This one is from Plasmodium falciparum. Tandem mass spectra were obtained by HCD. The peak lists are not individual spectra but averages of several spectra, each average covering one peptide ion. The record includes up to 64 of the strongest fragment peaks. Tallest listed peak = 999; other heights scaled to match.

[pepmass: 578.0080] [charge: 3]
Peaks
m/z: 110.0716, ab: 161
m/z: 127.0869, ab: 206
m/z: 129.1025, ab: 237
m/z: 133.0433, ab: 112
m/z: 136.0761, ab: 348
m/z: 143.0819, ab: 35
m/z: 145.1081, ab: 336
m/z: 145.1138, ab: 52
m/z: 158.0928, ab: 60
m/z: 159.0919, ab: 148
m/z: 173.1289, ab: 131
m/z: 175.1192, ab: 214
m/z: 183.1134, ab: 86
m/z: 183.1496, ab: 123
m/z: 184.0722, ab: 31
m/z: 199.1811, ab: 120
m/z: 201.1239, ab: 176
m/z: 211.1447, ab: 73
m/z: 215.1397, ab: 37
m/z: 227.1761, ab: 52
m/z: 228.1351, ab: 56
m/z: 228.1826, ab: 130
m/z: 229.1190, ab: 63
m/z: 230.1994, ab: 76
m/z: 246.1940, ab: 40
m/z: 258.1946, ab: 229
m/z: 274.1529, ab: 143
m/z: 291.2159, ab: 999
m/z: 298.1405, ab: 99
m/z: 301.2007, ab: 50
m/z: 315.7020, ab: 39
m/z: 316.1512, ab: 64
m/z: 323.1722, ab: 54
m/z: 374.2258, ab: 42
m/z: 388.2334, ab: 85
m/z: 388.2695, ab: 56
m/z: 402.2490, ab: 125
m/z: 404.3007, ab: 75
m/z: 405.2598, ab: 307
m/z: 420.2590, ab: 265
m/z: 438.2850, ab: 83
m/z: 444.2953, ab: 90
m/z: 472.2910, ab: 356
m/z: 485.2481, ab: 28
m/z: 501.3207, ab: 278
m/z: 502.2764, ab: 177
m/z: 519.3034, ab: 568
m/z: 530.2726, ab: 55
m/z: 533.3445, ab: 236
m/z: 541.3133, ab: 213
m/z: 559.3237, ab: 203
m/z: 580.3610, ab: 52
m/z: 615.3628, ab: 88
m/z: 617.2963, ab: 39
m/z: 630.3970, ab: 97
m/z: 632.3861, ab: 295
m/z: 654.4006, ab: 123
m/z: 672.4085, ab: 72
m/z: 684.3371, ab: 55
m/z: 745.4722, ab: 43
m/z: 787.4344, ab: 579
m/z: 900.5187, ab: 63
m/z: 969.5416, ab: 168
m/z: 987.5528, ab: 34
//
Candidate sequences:
1. (+144.10)-EVVSLDLSIINNK(+144.10) (99%)
PTMs: an iTRAQ 4-plex tag on the N-terminus and an iTRAQ 4-plex tag on K13
Chemical formula: C71[13C]6H134N18[15N]2O24
Monoisotopic mass: 1731.0022 Da
Cleavages seen: 11 of 12
Labelled peaks: 145.11 is intact tag, 173.13 is SL-CO internal, 183.11 is SL-H2O internal, 199.18 is II-CO internal, 201.12 is SL internal, 227.18 is II internal, 228.14 is IN internal, 229.12 is LD internal, 274.15 is b1, 291.22 is y1, 298.14 is SLD-H2O internal, 316.15 is SLD internal, 388.23 is y2-NH3, 405.26 is y2, 444.30 is a3, 472.29 is b3, 502.28 is y3-NH3, 519.30 is y3, 541.31 is b4-H2O, 559.32 is b4, 615.36 is y4-NH3, 632.39 is y4, 654.40 is b5-H2O, 672.41 is b5, 745.47 is y5, 787.43 is b6, 900.52 is b7, 969.54 is b8-H2O, 987.55 is b8